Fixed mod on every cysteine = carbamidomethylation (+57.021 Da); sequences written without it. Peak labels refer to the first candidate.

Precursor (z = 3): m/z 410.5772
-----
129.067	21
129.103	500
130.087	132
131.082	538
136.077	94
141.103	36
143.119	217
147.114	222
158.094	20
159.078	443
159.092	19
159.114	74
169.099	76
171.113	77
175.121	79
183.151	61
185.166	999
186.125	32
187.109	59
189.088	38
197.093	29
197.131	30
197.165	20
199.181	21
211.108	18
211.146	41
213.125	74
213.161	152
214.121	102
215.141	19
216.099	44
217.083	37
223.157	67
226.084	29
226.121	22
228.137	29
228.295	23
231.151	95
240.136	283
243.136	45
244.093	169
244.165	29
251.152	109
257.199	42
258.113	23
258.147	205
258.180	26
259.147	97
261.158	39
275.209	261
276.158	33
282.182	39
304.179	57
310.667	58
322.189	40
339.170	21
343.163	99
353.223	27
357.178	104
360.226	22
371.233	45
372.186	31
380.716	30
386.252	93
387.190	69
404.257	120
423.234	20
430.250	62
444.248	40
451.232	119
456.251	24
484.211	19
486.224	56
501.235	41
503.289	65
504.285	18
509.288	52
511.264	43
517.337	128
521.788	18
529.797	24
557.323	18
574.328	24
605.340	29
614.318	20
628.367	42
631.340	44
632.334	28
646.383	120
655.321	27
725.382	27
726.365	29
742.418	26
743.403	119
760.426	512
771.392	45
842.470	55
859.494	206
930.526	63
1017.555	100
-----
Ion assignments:
129.103 → y1-18
130.087 → y1-17
147.114 → y1
185.166 → a2
213.161 → b2
240.136 → int(VSA-18)
257.199 → y2-18
258.147 → int(VSA)
258.180 → y2-17
275.209 → y2
282.182 → b3-18
339.170 → int(NEI-18)
343.163 → int(VNE)
353.223 → b4-18
357.178 → int(NEI)
371.233 → b4
380.716 → y6(2+)
404.257 → y3
430.250 → y7(2+)
456.251 → int(VNEI)
486.224 → int(NEIE)
509.288 → y9(2+)
517.337 → y4
628.367 → y5-18
646.383 → y5
742.418 → y6-18
743.403 → y6-17
760.426 → y6
842.470 → y7-17
859.494 → y7
930.526 → y8
1017.555 → y9
Ranking:
* LVSAVNEIEKK (0.99)
PTMs: none | Theoretical neutral mass: 1228.7027 Da | Intensity explained: 54% | Measured neutral mass: 1228.710 Da | Residues the ladder does not order: L1-V2

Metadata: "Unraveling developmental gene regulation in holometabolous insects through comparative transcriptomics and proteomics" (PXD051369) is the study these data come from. The sample analysed here came from Bombyx mori. The digesting enzyme was trypsin. Spectra were recorded on Orbitrap Exploris 480 using HCD fragmentation.